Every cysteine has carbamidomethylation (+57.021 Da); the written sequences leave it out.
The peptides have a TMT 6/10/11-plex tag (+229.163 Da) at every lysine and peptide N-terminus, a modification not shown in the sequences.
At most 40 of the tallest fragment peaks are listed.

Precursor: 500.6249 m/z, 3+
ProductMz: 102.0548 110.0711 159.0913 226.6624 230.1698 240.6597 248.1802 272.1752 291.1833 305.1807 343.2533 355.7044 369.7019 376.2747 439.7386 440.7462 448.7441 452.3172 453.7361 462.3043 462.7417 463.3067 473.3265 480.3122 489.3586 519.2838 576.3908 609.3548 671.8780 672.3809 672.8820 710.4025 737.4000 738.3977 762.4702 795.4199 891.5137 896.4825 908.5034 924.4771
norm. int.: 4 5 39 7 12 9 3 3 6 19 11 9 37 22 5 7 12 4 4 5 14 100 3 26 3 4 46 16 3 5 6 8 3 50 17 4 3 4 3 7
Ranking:
  LHEEWLSK (prob. 0.99)
Elemental formula: C64[13C]8H112N14[15N]2O18; Mass error: -1.4 ppm; Bond coverage: 7 of 7; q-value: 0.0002; Organism: Chaetomium thermophilum; Order not shown by the fragments: none
Fragment annotation: 102.0548 (imm(E)) | 110.0711 (imm(H)) | 159.0913 (imm(W)) | 230.1698 (cleaved tag) | 240.6597 (b2++) | 305.1807 (b3++) | 343.2533 (b1) | 369.7019 (b4++) | 376.2747 (y1) | 452.3172 (a2) | 453.7361 (b5-H2O++) | 462.3043 (b2-H2O) | 462.7417 (b5++) | 463.3067 (y2) | 480.3122 (b2) | 519.2838 (b6++) | 576.3908 (y3) | 609.3548 (b3) | 710.4025 (a4) | 738.3977 (b4) | 762.4702 (y4) | 891.5137 (y5) | 896.4825 (a5) | 924.4771 (b5)

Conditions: Taxon: Thermochaetoides thermophila. The sample: strain: CGMCC 3.17990; material: mycelium; medium: CCM medium; time: 3 days growth; temperature: 30, 50 and 55 °C mixed in one TMT set; fraction: 3. Protease: trypsin. Acquisition: HCD on Q Exactive Plus.